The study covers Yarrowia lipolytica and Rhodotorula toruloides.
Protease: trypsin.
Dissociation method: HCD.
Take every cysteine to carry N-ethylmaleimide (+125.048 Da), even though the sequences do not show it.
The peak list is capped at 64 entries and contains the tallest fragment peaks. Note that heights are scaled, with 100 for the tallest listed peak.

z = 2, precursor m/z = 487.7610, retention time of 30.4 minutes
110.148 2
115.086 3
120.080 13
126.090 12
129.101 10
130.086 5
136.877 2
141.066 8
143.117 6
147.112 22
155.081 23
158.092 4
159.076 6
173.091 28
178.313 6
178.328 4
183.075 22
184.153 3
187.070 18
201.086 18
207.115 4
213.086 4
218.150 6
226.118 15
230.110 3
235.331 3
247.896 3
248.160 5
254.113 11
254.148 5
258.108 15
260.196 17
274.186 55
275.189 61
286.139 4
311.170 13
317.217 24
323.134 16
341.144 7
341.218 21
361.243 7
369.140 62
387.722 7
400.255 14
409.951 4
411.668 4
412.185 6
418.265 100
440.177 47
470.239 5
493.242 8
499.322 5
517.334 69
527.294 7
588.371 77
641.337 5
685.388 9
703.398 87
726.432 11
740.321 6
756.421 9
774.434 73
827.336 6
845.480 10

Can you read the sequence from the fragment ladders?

With a charge of 2+, the precursor at m/z 487.7610 amounts to 973.507 Da as a neutral molecule.

Series: y; read from: C-terminus; start: water plus a proton (19.018):
y1 147.112: +128.094 = K
y2 260.196: +113.084 = L/I
y3 361.243: +101.047 = T
y4 418.265: +57.022 = G
y5 517.334: +99.069 = V
y6 588.371: +71.037 = A
y7 703.398: +115.027 = D
y8 774.434: +71.036 = A
y9 845.480: +71.046 = A
Intact peptide (MH+) less the final y ion: 129.03 = E

The sequence assigned to this spectrum is EAADAVGTLK, and its computed mass is 973.508 Da. Telling L from I takes more than these masses.

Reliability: confident
Annotation:
147.112,y1
260.196,y2
361.243,y3
418.265,y4
517.334,y5
588.371,y6
703.398,y7
774.434,y8
387.722,y8^2+
845.480,y9
201.086,b2
129.101,y1-H2O
130.086,y1-NH3
400.255,y4-H2O
499.322,y5-H2O
685.388,y7-H2O
756.421,y8-H2O
183.075,b2-H2O
254.113,b3-H2O
369.140,b4-H2O
440.177,b5-H2O
173.091,a2
141.066,internal GT-H2O
159.076,internal GT
187.070,internal AD
258.108,internal AAD
286.139,internal DAV